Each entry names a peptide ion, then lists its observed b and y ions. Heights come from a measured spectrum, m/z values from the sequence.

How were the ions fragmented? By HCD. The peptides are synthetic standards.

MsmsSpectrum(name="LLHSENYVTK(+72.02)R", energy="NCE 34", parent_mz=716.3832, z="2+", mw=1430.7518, moz=np.array([175.119,227.175,364.234,375.235,451.266,476.283,575.351,580.309,603.299,659.841,694.352,738.414,852.457,857.415,956.484,981.500,1068.532,1205.591,1318.675]), relInt=np.array([16.0,1.5,26.5,3.4,3.4,8.3,9.4,1.3,66.9,5.2,1.8,9.1,19.7,2.3,1.3,30.8,100.0,20.6,1.3]), label=["y1+","b2+","b3+","y2+","b4+","y3+","y4+","b5+","y9++","y10++","b6+","y5+","y6+","b7+","b8+","y7+","y8+","y9+","y10+"])

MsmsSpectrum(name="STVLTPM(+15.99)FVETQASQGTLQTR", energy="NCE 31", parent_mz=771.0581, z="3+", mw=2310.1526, moz=np.array([175.119,189.087,276.167,288.155,402.222,404.225,502.287,517.309,545.286,595.810,618.357,675.378,709.865,783.400,803.437,890.469,893.444,905.444,961.506,992.512,1089.565,1121.555,1190.612,1319.655,1350.661,1418.723,1565.792]), relInt=np.array([51.9,21.3,50.1,51.6,8.3,25.7,27.6,15.5,8.0,6.3,19.0,100.0,2.9,6.7,45.6,87.8,12.4,14.8,42.5,2.1,33.8,4.8,19.3,32.9,1.5,5.7,5.9]), label=["y1+","b2+","y2+","b3+","y7++","y3+","b5+","y4+","y10++","y11++","y5+","y6+","y13++","y14++","y7+","y8+","b8+","y16++","y9+","b9+","y10+","b10+","y11+","y12+","b12+","y13+","y14+"])

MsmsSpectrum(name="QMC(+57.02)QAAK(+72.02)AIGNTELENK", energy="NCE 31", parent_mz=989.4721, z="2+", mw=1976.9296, moz=np.array([147.113,260.106,261.156,390.198,503.282,548.196,619.233,632.325,673.813,733.373,847.416,904.437,1017.521,1074.507,1088.558,1131.529,1288.674,1359.711,1430.749]), relInt=np.array([21.6,25.2,35.9,47.9,21.5,8.4,1.5,4.2,14.8,21.0,16.4,100.0,35.4,3.3,92.6,11.2,93.2,74.5,10.7]), label=["y1+","b2+","y2+","y3+","y4+","b4+","b5+","y5+","b12++","y6+","y7+","y8+","y9+","b9+","y10+","b10+","y11+","y12+","y13+"])

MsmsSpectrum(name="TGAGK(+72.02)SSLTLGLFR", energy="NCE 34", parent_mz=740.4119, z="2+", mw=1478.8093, moz=np.array([159.076,175.119,230.114,287.135,322.187,435.271,487.251,492.293,605.377,706.425,819.509,906.541,993.573,1193.689,1250.710,1321.747]), relInt=np.array([21.1,22.6,8.8,4.4,8.4,2.3,7.9,17.6,9.9,24.9,15.6,36.7,100.0,9.3,18.9,2.1]), label=["b2+","y1+","b3+","b4+","y2+","y3+","b5+","y4+","y5+","y6+","y7+","y8+","y9+","y10+","y11+","y12+"])